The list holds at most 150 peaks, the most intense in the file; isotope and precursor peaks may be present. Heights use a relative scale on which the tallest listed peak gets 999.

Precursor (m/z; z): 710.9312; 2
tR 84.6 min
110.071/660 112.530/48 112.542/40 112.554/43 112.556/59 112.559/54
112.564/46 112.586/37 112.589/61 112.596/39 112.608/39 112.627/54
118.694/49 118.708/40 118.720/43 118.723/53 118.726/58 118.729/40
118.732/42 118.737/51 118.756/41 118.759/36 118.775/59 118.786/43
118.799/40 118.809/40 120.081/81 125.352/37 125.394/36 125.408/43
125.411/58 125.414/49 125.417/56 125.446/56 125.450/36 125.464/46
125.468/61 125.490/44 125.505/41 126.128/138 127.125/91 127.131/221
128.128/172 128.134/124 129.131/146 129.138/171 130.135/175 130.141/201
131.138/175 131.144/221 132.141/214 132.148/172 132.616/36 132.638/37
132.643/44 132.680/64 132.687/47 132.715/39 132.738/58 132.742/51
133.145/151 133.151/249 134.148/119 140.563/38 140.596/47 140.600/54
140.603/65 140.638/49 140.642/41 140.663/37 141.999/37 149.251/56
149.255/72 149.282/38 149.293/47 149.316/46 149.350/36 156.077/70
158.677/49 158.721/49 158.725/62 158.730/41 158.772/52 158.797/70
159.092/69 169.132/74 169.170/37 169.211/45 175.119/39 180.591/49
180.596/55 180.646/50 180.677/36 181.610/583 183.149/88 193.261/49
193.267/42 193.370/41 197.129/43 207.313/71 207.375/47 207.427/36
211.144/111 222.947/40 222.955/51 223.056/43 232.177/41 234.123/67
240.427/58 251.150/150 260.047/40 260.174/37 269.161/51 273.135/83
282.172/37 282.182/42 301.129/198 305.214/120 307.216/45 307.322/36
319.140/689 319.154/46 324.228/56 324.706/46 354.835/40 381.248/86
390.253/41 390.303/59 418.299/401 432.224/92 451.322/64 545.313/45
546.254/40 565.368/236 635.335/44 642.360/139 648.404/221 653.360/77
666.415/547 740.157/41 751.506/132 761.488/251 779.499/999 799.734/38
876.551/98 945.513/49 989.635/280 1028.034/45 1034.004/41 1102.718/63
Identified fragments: 319.140 = y(2) +HY; 432.224 = y(3) +L; 545.313 = y(4) +L; 642.360 = y(5) +P; 418.299 = b(1) +[+304.2071]-L; 565.368 = b(2) +F; 666.415 = b(3) +T; 779.499 = b(4) +L; 876.551 = b(5) +P; 989.635 = b(6) +L; 1102.718 = b(7) +L; 301.129 = y(2)-H2O; 648.404 = b(3)-H2O; 761.488 = b(4)-H2O; 390.303 = a(1); 751.506 = a(4); 183.149 = internal-LP-CO; 211.144 = internal-LP; 251.150 = internal-LH; 324.228 = internal-LPL; 110.071 = Imm-H; 120.081 = Imm-F; 305.214 = whole tag; 126.128 = reporter; 127.125 = reporter; 127.131 = reporter; 128.128 = reporter; 128.134 = reporter; 129.131 = reporter; 129.138 = reporter; 130.135 = reporter; 130.141 = reporter; 131.138 = reporter; 131.144 = reporter; 132.141 = reporter; 132.148 = reporter; 133.145 = reporter; 133.151 = reporter; 134.148 = reporter
Peptide: [+304.2071]-LFTLPLLHY
Reliability: near certain, 99%
Chemical formula: C65[13C]7H110N12[15N]2O15
Calculated monoisotopic mass: 1419.8451 Da
Bond coverage: 7 of 8
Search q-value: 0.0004
Observed mass: 1419.848 Da
Specificity: one end was not made by the enzyme
Order taken from the database: H8-Y9

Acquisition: The sample derives from Homo sapiens. The sample was digested using trypsin. Mass spectrometer: Orbitrap Eclipse. Fragmentation method: HCD.